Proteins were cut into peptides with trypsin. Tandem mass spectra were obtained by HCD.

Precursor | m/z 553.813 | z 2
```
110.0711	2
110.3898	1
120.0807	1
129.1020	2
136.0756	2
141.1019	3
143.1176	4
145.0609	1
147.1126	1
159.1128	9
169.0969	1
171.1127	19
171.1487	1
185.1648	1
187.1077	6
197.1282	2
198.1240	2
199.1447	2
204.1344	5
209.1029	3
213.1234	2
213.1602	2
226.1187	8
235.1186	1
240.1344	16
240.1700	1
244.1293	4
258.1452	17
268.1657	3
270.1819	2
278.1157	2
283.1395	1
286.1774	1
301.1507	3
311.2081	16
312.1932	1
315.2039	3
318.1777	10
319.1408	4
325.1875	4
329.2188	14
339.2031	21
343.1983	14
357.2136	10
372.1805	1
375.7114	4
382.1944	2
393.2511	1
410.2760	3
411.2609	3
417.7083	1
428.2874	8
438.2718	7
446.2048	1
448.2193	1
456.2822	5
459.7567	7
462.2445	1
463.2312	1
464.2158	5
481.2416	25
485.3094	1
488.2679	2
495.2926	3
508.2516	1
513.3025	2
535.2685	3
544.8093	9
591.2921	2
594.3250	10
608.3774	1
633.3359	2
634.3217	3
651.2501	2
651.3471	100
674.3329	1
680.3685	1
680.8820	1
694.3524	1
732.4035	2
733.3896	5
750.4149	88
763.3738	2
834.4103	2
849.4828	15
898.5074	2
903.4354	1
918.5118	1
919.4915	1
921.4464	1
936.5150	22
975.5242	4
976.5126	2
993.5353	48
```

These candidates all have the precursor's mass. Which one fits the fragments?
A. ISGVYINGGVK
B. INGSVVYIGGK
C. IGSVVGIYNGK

Choose C, IGSVVGIYNGK.

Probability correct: 0.99
Fragment ions:
129.1020  y1-H2O
136.0756  imm Y
143.1176  a2
145.0609  int. GS
147.1126  y1
171.1127  b2
171.1487  int. VV-CO
187.1077  y2-NH3
199.1447  int. VV
204.1344  y2
226.1187  int. GSV-H2O
240.1344  b3-H2O
244.1293  int. GSV
258.1452  b3
268.1657  int. SVV-H2O
270.1819  int. VGI
278.1157  int. YN
286.1774  int. SVV
301.1507  y3-NH3
318.1777  y3
329.2188  a4
339.2031  b4-H2O
343.1983  int. GSVV
357.2136  b4
375.7114  y7^2+
428.2874  a5
438.2718  b5-H2O
448.2193  int. GIYN
456.2822  b5
459.7567  y9-H2O^2+
463.2312  y4-H2O
464.2158  y4-NH3
481.2416  y4
485.3094  a6
488.2679  y10-H2O^2+
495.2926  b6-H2O
513.3025  b6
544.8093  precursor-H2O^2+
594.3250  y5
608.3774  b7-H2O
634.3217  y6-NH3
651.3471  y6
733.3896  y7-NH3
750.4149  y7
849.4828  y8
918.5118  y9-H2O
919.4915  y9-NH3
936.5150  y9
975.5242  y10-H2O
976.5126  y10-NH3
993.5353  y10